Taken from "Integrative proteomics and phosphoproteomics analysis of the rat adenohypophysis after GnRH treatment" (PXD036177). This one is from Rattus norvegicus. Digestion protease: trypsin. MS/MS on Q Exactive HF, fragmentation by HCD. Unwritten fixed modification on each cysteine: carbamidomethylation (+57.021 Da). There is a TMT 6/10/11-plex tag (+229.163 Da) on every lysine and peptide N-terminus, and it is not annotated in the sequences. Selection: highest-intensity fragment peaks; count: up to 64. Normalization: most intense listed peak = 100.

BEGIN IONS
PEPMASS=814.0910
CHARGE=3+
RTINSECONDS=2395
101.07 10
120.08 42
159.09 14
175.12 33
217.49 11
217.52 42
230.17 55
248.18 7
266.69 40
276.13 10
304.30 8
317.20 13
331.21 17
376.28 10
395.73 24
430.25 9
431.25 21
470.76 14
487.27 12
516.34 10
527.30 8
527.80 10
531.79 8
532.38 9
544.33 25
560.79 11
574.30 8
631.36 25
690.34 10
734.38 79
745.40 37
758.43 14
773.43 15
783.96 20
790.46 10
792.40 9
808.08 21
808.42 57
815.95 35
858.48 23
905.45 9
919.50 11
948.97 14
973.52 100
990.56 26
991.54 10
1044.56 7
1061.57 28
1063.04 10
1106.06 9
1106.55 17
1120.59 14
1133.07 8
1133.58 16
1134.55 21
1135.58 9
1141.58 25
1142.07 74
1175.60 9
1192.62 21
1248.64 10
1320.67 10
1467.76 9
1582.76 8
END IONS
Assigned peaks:
ion	m/z
y1	175.12
y2	532.38
y2++	266.69
y3++	331.21
y4	790.46
y4++	395.73
y5	919.50
y6	990.56
y7	1061.57
y8	1192.62
y9	1320.67
y10	1467.76
y10++	734.38
y11	1582.76
y13++	905.45
y14++	948.97
b1	317.20
b2	431.25
b3	544.33
b4	631.36
b5	745.40
b6	858.48
b7	973.52
b8	1120.59
b9	1248.64
b16++	1133.58
y4-NH3	773.43
y6-NH3++	487.27
y7-NH3	1044.56
y8-NH3	1175.60
b3-NH3	527.30
a3	516.34
precursor-H2O+++	808.08
precursor-NH3+++	808.42
FQ internal	276.13
imm Q	101.07
imm F	120.08
tag ion	230.17
First choice: SNLSNIDFQMAAEEEKR (prob. 0.99)
Molecular formula: C98[13C]8H172N26[15N]2O35S; Monoisotopic mass: 2439.2470 Da; Error: +1.7 ppm; Share of listed intensity explained: 68%; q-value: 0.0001; Protein match: Adenylosuccinate lyase (Adsl, A6HSY1); Stretches of unproven order: none